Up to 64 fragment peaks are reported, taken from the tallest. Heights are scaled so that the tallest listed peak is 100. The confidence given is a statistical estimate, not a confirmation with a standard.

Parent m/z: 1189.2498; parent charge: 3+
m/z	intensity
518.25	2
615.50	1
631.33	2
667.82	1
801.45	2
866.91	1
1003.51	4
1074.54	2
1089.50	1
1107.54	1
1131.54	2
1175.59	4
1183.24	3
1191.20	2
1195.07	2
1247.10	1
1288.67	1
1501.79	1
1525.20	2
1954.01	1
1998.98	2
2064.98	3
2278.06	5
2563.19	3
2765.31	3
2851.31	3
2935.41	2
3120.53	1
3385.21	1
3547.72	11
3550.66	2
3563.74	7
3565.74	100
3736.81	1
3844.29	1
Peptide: GVSVSSAR(me)FVSSSSSGAYGGGYGGVLTASDGLLAGNEK
Reliability: very weak, 30%
Other possibilities: none of these (moderate, 70%)
Precursor neutral mass: 3564.728 Da
Labelled peaks: 518.25: y5, 631.33: y6, 801.45: y8, 1003.51: y10, 1074.54: y11, 1175.59: y12, 1288.67: y13, 1501.79: y16, 1998.98: y21, 1107.54: y24²⁺, 2064.98: b22, 2278.06: b25, 2765.31: b30, 2935.41: b32, 1183.24: prec-H2O³⁺, 3565.74: prec

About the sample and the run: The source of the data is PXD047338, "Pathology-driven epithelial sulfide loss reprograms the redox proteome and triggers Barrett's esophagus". The sample comes from Homo sapiens. Experimental condition: material: esophageal biopsy. Proteins were subjected to digestion with trypsin. For these measurements the instrument was timsTOF Pro 2.